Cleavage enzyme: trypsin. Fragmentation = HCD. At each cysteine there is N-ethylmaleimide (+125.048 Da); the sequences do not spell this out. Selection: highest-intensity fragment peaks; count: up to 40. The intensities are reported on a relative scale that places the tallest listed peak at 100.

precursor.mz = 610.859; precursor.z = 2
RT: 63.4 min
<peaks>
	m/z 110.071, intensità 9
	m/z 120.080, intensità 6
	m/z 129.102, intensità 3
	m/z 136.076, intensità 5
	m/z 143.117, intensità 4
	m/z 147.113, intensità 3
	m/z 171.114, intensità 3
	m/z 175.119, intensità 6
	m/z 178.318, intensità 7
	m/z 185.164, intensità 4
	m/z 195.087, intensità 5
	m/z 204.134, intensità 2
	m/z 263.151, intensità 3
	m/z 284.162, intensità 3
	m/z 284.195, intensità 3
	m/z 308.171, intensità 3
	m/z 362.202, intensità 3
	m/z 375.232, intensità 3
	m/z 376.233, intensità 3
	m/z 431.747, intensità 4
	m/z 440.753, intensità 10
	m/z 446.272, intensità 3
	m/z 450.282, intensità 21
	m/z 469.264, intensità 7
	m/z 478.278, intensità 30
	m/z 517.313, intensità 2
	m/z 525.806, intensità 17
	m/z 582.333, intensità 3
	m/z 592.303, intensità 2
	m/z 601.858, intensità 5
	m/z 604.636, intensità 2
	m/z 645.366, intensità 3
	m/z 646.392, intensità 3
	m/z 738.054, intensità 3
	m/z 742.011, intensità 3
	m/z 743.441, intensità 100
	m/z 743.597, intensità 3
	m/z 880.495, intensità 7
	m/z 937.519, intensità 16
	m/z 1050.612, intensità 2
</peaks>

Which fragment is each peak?
175.12 y1 +R | 375.23 y3 +SL | 446.27 y4 +A | 646.39 y6 +SI | 743.44 y7 +P | 880.50 y8 +H | 440.75 y8++ | 937.52 y9 +G | 469.26 y9++ | 1050.61 y10 +L | 525.81 y10++ | 171.11 b2 +GL | 284.20 b3 +L | 478.28 b5 +GH | 431.75 y8-H2O++ | 143.12 a2 | 450.28 a5 | 601.86 prec-H2O++ | 195.09 int GH | 308.17 int LGH | 110.07 H immonium

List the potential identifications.
GLLGHPSIASLR, probability 99%

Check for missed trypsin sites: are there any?
Zero missed sites.

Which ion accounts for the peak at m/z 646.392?
Ion y6 is the peak at m/z 646.392: the last 6 residues (SIASLR), charge 1+.

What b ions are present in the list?
b2, b3 and b5.

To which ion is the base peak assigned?
m/z 743.441: y7, the last 7 residues (PSIASLR), charge 1+.